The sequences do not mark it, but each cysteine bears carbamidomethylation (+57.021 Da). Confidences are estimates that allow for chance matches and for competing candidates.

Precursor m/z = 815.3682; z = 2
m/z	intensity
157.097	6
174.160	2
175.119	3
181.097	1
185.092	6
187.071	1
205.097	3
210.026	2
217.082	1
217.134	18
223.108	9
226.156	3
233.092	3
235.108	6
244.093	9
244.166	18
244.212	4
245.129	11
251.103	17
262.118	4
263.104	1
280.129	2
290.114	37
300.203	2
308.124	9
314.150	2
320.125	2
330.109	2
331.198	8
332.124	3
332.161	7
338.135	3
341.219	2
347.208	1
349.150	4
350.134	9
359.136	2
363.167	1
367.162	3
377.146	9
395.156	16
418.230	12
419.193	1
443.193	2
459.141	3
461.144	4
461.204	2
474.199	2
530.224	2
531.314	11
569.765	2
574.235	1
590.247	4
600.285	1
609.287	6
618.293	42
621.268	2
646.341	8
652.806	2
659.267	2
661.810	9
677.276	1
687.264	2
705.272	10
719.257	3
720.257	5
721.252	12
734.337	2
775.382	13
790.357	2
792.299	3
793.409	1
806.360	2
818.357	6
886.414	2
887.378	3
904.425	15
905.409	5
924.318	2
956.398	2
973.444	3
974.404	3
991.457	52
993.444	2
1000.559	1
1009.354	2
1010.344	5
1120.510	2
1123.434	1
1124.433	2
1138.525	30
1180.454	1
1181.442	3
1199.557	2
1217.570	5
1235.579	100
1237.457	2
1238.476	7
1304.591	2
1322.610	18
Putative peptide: GSYSPFSEEDISSPK - 99%
PTMs: none
Calculated monoisotopic mass: 1628.7206 Da
Precursor error: +0.8 ppm
Bonds covered: 11 of 14
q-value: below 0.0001
Order taken from the database: G1-Y3, P14-K15
Annotation:
internal SP-CO	157.097
internal SP	185.092
internal SE	217.082
internal PF-CO	217.134
internal SY-CO	223.108
y2-H2O	226.156
internal SY-H2O	233.092
internal FS	235.108
y2	244.166
internal PF	245.129
internal SY	251.103
a3	280.129
b3-H2O	290.114
b3	308.124
internal SPF-H2O	314.150
internal SYS-H2O	320.125
y3	331.198
internal SPF	332.161
internal SYS	338.135
a4	367.162
b4-H2O	377.146
b4	395.156
y4	418.230
internal SPFS	419.193
internal PFSE	461.204
b5-H2O	474.199
y5	531.314
y10++	569.765
internal PFSEE	590.247
y11-H2O++	609.287
y11++	618.293
b6-H2O	621.268
y6	646.341
y12-H2O++	652.806
y12++	661.810
internal PFSEED	705.272
y13-H2O++	734.337
y7	775.382
parent-H2O++	806.360
y8-H2O	886.414
y8	904.425
y9-H2O	973.444
y9	991.457
y10-H2O	1120.510
y10	1138.525
y11-H2O	1217.570
y11	1235.579
y12-H2O	1304.591
y12	1322.610

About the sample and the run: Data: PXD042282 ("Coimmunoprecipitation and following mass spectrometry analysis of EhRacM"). Sample from Entamoeba histolytica HM-1:IMSS. Conditions of this sample: strain: HM-1:IMSS; material: trophozoites; genotype: HA-EhRacM overexpression; treatment: DSP crosslinking; medium: BIS medium; extract: anti-HA co-immunoprecipitation eluate. Digestion of the proteins employed trypsin. What were the spectra measured on? Orbitrap Fusion Lumos.